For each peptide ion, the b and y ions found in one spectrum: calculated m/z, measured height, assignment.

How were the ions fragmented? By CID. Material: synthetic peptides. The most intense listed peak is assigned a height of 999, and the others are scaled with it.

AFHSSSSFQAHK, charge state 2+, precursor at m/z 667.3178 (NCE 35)
• 284.172 34 "y2"
• 355.209 45 "y3"
• 356.172 168 "b3"
• 443.204 90 "b4"
• 483.267 34 "y4"
• 489.736 22 "y9 2+"
• 530.236 34 "b5"
• 558.265 999 "y10 2+"
• 594.265 213 "b11 2+"
• 617.268 45 "b6"
• 630.336 79 "y5"
• 631.799 123 "y11 2+"
• 704.300 22 "b7"
• 717.368 90 "y6"
• 804.400 168 "y7"
• 851.368 67 "b8"
• 891.432 270 "y8"
• 978.464 494 "y9"
• 979.427 225 "b9"
• 1050.464 135 "b10"
• 1115.523 56 "y10"
• 1187.523 67 "b11"

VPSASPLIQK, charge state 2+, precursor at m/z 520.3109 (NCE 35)
• 197.128 60 "b2"
• 275.171 20 "y2"
• 284.160 10 "b3"
• 343.216 20 "y6 2+"
• 355.198 30 "b4"
• 388.255 20 "y3"
• 442.230 30 "b5"
• 470.777 999 "y9 2+"
• 598.392 110 "y5"
• 652.366 20 "b7"
• 685.424 130 "y6"
• 756.461 80 "y7"
• 765.451 30 "b8"
• 843.493 280 "y8"
• 893.509 30 "b9"
• 940.546 40 "y9"

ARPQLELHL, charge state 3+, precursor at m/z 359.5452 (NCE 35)
• 132.102 24 "y1"
• 227.132 231 "b4 2+"
• 228.146 378 "b2"
• 256.147 73 "y4 2+"
• 269.161 402 "y2"
• 283.674 962 "b5 2+"
• 312.689 353 "y5 2+"
• 325.198 171 "b3"
• 348.195 865 "b6 2+"
• 376.719 12 "y6 2+"
• 382.245 646 "y3"
• 404.737 73 "b7 2+"
• 425.245 828 "y7 2+"
• 453.257 512 "b4"
• 473.267 171 "b8 2+"
• 503.296 207 "y8 2+"
• 511.287 999 "y4"
• 566.341 134 "b5"
• 624.372 256 "y5"

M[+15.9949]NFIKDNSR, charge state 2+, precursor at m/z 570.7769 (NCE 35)
• 175.119 32 "y1"
• 262.086 494 "b2"
• 310.162 11 "y5 2+"
• 366.704 11 "y6 2+"
• 376.194 677 "y3"
• 383.184 11 "b6 2+"
• 409.154 634 "b3"
• 440.205 204 "b7 2+"
• 483.721 21 "b8 2+"
• 491.221 719 "y4"
• 497.259 140 "y8 2+"
• 522.238 333 "b4"
• 619.316 999 "y5"
• 650.333 21 "b5"
• 732.400 774 "y6"
• 765.360 376 "b6"
• 879.403 430 "b7"
• 966.435 21 "b8"
• 993.511 118 "y8"

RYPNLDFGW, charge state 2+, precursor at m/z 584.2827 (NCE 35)
• 205.097 340 "y1"
• 262.119 589 "y2"
• 320.172 260 "b2"
• 380.193 10 "b6 2+"
• 409.187 350 "y3"
• 417.224 20 "b3"
• 453.727 30 "b7 2+"
• 482.238 230 "b8 2+"
• 524.214 250 "y4"
• 531.267 120 "b4"
• 637.298 70 "y5"
• 644.352 410 "b5"
• 751.341 20 "y6"
• 759.378 609 "b6"
• 848.394 260 "y7"
• 906.447 999 "b7"
• 963.468 829 "b8"

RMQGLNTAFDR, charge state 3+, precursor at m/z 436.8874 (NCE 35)
• 175.119 694 "y1"
• 219.111 28 "y3 2+"
• 237.118 55 "b4 2+"
• 254.629 83 "y4 2+"
• 288.149 55 "b2"
• 290.146 222 "y2"
• 293.660 333 "b5 2+"
• 305.153 139 "y5 2+"
• 350.682 222 "b6 2+"
• 362.175 222 "y6 2+"
• 401.205 943 "b7 2+"
• 416.207 916 "b3"
• 418.717 361 "y7 2+"
• 437.214 389 "y3"
• 447.227 55 "y8 2+"
• 473.229 999 "b4"
• 508.251 555 "y4"
• 510.258 111 "b9 2+"
• 511.257 28 "y9 2+"
• 567.772 55 "b10 2+"
• 576.777 28 "y10 2+"
• 586.313 777 "b5"
• 609.299 166 "y5"
• 700.356 444 "b6"
• 723.342 139 "y6"
• 801.404 83 "b7"

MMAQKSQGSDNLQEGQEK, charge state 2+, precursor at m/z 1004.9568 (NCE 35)
• 334.125 50 "b3"
• 404.214 10 "y3"
• 461.235 200 "y4"
• 462.184 110 "b4"
• 590.278 240 "y5"
• 677.311 150 "b6"
• 710.321 10 "y13 2+"
• 718.337 130 "y6"
• 774.843 160 "b14 2+"
• 803.353 10 "b15 2+"
• 805.370 160 "b7"
• 831.421 100 "y7"
• 838.398 70 "y15 2+"
• 862.391 60 "b8"
• 867.383 30 "b16 2+"
• 873.916 330 "y16 2+"
• 931.904 100 "b17 2+"
• 939.437 60 "y17 2+"
• 945.464 559 "y8"
• 949.423 50 "b9"
• 1060.491 130 "y9"
• 1064.450 340 "b10"
• 1147.523 150 "y10"
• 1178.493 60 "b11"
• 1204.544 559 "y11"
• 1291.577 130 "b12"
• 1332.603 100 "y12"
• 1419.635 999 "y13"
• 1547.730 170 "y14"
• 1548.678 220 "b14"
• 1605.700 30 "b15"
• 1675.788 10 "y15"
• 1733.758 50 "b16"
• 1746.825 20 "y16"
• 1862.801 10 "b17"